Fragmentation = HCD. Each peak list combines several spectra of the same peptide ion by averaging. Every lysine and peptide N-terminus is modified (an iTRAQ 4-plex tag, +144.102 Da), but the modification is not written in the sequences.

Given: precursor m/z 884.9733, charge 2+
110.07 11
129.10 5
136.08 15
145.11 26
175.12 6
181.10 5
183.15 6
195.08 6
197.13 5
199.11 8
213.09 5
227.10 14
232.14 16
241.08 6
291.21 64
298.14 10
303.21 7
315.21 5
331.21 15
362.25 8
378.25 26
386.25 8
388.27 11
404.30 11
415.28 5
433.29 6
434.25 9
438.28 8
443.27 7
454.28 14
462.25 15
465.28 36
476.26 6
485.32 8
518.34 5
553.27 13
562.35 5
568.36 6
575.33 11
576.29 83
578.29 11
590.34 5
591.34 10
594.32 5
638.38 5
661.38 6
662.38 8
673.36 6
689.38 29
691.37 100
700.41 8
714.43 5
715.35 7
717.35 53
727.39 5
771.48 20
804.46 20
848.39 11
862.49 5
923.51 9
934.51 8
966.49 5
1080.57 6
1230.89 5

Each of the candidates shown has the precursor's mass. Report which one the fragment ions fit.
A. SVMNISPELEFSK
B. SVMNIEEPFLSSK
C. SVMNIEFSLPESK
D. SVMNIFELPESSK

The answer is SVMNIFELPESSK, option D. Matching b and y ions: 8 for A, 10 for B, 10 for C and 12 for D.

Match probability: 99%
Labelled peaks:
  145.11 whole tag
  199.11 internal PE-CO
  227.10 internal PE
  232.14 b1
  291.21 y1
  303.21 a2
  331.21 b2
  378.25 y2
  434.25 a3
  462.25 b3
  465.28 y3
  576.29 b4
  594.32 y4
  661.38 a5
  673.36 y5-H2O
  689.38 b5
  691.37 y5
  804.46 y6
  1080.57 y8